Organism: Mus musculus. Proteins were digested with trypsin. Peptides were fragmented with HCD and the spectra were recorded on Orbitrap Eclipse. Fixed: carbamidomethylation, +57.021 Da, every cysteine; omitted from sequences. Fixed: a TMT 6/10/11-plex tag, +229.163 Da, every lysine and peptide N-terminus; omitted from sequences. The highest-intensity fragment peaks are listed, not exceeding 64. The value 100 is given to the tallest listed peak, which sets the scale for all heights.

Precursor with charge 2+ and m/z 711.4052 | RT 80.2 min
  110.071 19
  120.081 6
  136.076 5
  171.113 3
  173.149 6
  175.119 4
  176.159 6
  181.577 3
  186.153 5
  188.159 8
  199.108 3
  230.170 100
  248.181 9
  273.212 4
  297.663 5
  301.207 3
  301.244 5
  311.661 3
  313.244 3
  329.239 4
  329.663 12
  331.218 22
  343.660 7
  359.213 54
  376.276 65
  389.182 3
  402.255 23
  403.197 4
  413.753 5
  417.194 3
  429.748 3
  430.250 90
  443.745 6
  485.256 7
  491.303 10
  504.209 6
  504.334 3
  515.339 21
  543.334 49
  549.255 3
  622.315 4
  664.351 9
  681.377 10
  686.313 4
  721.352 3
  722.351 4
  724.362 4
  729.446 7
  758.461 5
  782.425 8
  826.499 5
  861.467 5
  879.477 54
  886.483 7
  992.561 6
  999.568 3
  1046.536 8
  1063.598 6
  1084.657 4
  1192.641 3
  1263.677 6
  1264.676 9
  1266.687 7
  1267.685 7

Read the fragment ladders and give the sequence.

With m/z 711.4052 and charge 2+, the precursor has a neutral mass of 1420.796 Da.

y ladder, starting at 19.018 for water plus a proton, read from the C-terminus:
y1 376.276: +357.258 = K(+229.16)
y2 491.303: +115.027 = D
y3 681.377: +190.074 = W(+3.99)
y4 782.425: +101.048 = T
y5 879.477: +97.052 = P
y6 992.561: +113.084 = L/I
y7 1063.598: +71.037 = A
Delta (MH+ - last y): 358.21 = E with the terminal +229.16

Reading from the N-terminal end, the b series starts at a proton (1.007):
b1 359.213: +358.206 = E with the terminal +229.16
b2 430.250: +71.037 = A
b3 543.334: +113.084 = L/I
b? 1046.536: +503.202 = an unresolved gap
The whole peptide (MH+ - H2O) lies 357.26 above the last b ion, matching K(+229.16)

Answer: the peptide is EALPTW(+3.99)DK, with calculated mass 1420.797 Da. The steps do not tell L from I, so the letters chosen there are not shown by the ladders.

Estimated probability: 0.90
Interpreted peaks: 171.113 = internal PT-CO; 199.108 = internal PT; 230.170 = tag ion; 331.218 = a_1; 359.213 = b_1; 376.276 = y_1; 389.182 = internal PTW(+3.99); 402.255 = a_2; 430.250 = b_2; 491.303 = y_2; 504.209 = internal PTW(+3.99)D; 515.339 = a_3; 543.334 = b_3; 664.351 = y_3-NH3; 681.377 = y_3; 782.425 = y_4; 861.467 = y_5-H2O; 879.477 = y_5; 992.561 = y_6; 1046.536 = b_7; 1063.598 = y_7